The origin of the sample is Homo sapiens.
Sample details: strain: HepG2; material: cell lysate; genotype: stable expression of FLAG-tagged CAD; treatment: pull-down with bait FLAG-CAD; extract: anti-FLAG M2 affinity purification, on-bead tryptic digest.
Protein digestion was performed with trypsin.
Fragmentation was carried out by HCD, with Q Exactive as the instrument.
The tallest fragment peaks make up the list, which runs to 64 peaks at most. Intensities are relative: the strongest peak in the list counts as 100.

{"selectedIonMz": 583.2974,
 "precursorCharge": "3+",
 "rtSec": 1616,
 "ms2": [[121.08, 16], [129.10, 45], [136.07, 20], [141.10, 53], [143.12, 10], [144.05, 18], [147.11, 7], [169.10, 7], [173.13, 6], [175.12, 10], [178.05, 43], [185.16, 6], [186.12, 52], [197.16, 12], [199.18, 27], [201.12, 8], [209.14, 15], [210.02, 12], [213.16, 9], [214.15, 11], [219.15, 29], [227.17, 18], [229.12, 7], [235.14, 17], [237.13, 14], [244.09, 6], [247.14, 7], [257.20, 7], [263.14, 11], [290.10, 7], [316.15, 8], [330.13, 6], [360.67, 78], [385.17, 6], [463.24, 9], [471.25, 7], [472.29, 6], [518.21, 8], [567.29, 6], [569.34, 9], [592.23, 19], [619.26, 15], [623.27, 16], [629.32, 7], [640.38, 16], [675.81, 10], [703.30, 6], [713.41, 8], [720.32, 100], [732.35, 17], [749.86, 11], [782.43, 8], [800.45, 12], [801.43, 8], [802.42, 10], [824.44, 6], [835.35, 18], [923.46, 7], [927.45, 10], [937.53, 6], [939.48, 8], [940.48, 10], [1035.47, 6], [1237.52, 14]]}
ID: [Carbamidomethyl]-KVLISDSLDPC[Carbamidomethyl]C[Carbamidomethyl]RK (confidence 0.75); alternatively K[Carbamidomethyl]VLISDSLDPC[Carbamidomethyl]C[Carbamidomethyl]RK (confidence 0.15)
Localization is not certain.
Protein: D-3-phosphoglycerate dehydrogenase (PHGDH, O43175)
Location: 8-21
Species: Homo sapiens
Fragment matches (best match):
129.10: y1-H2O
147.11: y1
186.12: b1
257.20: a2
290.10: int SDS
316.15: int ISD
360.67: y5(2+)
463.24: y3
619.26: y10(2+)
623.27: y4
675.81: y11(2+)
703.30: y5-NH3
713.41: b6
720.32: y5
732.35: y12(2+)
782.43: b7-H2O
800.45: b7
835.35: y6
1035.47: y8
1237.52: y10